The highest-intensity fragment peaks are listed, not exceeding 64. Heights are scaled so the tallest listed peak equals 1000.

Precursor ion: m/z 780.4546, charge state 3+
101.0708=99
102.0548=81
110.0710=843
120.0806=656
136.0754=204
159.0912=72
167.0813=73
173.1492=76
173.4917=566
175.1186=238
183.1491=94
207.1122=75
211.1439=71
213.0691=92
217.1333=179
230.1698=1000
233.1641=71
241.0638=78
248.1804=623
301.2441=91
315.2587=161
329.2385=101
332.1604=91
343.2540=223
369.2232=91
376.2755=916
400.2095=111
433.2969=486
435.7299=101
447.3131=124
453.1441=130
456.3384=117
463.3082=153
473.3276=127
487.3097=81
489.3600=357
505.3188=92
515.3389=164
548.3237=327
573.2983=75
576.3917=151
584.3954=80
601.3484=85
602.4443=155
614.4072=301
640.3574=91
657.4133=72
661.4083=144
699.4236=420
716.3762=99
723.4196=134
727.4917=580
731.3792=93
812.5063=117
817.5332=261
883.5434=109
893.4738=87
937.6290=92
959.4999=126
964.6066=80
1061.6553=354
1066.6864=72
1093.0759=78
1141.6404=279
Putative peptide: (tmt)-ILQDIASGNHPFSQILK(tmt)
Estimated confidence: confident, 99%
Also possible: none
Calculated monoisotopic mass: 2338.3415 Da; Explained intensity: 48%; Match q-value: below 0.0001; Neutral mass: 2338.342 Da; Order not fixed by the main ion series: S7-N9, S13-Q14
Peak annotations:
- imm. Q, 101.0708
- imm. H, 110.0710
- imm. F, 120.0806
- intact tag, 230.1698
- a1, 315.2587
- internal PFS, 332.1604
- b1, 343.2540
- y1, 376.2755
- b2, 456.3384
- y2, 489.3600
- internal PFSQI, 573.2983
- b3, 584.3954
- y3, 602.4443
- b4, 699.4236
- b5, 812.5063
- y5, 817.5332
- b6, 883.5434
- y6, 964.6066
- y7, 1061.6553
- b9, 1141.6404

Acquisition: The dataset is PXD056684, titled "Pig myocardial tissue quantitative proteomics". The sample is from Sus scrofa domesticus. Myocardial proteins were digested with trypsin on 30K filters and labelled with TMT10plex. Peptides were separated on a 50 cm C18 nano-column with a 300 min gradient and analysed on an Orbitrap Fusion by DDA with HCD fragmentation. Conditions of this sample: strain: Large White; material: myocardial tissue. The sample was digested using trypsin. Acquisition details: instrument Orbitrap Fusion, fragmentation HCD.